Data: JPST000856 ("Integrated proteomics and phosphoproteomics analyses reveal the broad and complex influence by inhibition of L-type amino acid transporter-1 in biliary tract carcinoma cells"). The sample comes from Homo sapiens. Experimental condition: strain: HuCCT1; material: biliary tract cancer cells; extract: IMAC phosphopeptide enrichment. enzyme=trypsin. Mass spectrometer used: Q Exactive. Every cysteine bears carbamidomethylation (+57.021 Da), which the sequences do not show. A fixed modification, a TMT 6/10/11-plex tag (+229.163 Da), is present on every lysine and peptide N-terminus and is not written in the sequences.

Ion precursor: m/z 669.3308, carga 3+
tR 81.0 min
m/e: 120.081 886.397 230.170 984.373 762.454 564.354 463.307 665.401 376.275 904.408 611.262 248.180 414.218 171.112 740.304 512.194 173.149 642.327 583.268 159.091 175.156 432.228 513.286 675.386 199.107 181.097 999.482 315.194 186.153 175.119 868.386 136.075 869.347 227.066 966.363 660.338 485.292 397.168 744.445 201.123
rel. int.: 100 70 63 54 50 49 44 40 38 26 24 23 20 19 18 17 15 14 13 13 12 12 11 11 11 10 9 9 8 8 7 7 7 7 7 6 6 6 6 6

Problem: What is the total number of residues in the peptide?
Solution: Number of residues: 13.

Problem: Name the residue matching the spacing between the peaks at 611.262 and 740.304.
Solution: Measured gap 129.042 versus residue mass 129.043: a match to glutamate (E).

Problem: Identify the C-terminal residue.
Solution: K = lysine.

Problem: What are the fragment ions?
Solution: 120.081 = F immonium, 171.112 = internal-PT-CO, 181.097 = internal-PT-H2O, 199.107 = internal-PT, 230.170 = intact tag, 376.275 = y1, 397.168 = b1, 414.218 = b2-H3PO4, 463.307 = y2, 512.194 = b2, 513.286 = b3-H3PO4, 564.354 = y3, 583.268 = a3, 611.262 = b3, 642.327 = b4-H3PO4, 665.401 = y4, 740.304 = b4, 744.445 = y5-H2O, 762.454 = y5, 869.347 = b5, 886.397 = b6-H3PO4, 966.363 = b6-H2O, 984.373 = b6, 999.482 = b7-H3PO4

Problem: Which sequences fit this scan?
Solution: S(ph)DVEEDIFPTTSK
Confidence in the match: 99%